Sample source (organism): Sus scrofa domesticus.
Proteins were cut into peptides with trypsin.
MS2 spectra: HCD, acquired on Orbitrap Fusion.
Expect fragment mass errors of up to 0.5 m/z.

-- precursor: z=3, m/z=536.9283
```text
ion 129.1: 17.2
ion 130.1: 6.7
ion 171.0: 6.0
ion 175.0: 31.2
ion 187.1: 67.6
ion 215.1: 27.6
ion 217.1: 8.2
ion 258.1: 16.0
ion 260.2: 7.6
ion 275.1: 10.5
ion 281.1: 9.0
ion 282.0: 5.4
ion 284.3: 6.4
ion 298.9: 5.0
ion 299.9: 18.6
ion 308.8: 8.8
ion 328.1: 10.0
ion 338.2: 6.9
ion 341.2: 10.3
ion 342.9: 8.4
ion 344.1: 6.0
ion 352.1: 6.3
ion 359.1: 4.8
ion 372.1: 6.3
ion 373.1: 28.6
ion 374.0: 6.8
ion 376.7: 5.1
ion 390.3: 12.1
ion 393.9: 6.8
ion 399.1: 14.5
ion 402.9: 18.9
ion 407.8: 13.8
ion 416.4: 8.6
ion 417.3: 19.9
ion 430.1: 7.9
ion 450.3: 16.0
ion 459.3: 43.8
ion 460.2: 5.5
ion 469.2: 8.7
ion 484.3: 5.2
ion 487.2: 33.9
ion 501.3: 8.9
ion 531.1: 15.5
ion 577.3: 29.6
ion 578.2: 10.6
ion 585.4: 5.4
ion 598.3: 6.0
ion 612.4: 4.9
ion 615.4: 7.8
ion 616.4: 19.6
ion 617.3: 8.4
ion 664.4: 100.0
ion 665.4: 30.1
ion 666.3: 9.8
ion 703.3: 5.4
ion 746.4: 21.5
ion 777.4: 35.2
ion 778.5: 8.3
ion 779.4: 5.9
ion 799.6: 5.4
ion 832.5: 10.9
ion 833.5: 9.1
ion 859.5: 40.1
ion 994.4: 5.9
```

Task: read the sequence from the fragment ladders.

Precursor (3+) at m/z 536.9283: neutral mass 1607.763 Da.

The y ladder begins at 19.018 (water plus a proton) and is read from the C-terminus:
y1 175.0: +156.0 = R
y3 417.3: +242.3 = a gap that may be E + L/I, or K/Q + N (this step gives no order)
y4 577.3: +160.0 = C(+57.02)
y5 664.4: +87.1 = S
y6 777.4: +113.0 = L/I
Last y ion to whole peptide (MH+): 831.4 = a gap of unknown composition

b-ion ladder, read starting at the N-terminus, from a single proton (1.007):
b2 258.1: +257.1 = a gap that may be A + W, or C(+57.02) + P, or E + K/Q, or R + T (this step gives no order)
b3 373.1: +115.0 = D
b4 501.3: +128.2 = K/Q
b5 616.4: +115.1 = D
b6 703.3: +86.9 = S
b7 832.5: +129.2 = E

Putting the steps together: {257.1}D(K/Q)DSELSC[Carbamidomethyl]{242.3}R. This is not a full sequence. Read L as L or I.

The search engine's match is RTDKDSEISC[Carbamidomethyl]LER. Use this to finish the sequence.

- RT: calculated 257.149, observed 257.1
- LE: calculated 242.127, observed 242.3
Total: 1607.757 Da calculated, 1607.763 Da from the precursor.

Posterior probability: 99%
Ion assignments: y5 at 664.4; b3^2 at 187.1; y6 at 777.4; y1 at 175.0; y5 iso1 at 665.4; y4 at 577.3; b3 at 373.1; y3 at 417.3; b5 at 616.4; a1 at 129.1; b2 at 258.1; precursor-H2O^3 at 531.1; b7-H2O^2 at 407.8; b7 at 832.5; y4 iso1 at 578.2; b4 at 501.3; b5^2 at 308.8; b5 iso1 at 617.3; y6 iso1 at 778.5; b3 iso1 at 374.0; b6^2 at 352.1; b5-H2O at 598.3; b6 at 703.3; b4-NH3 at 484.3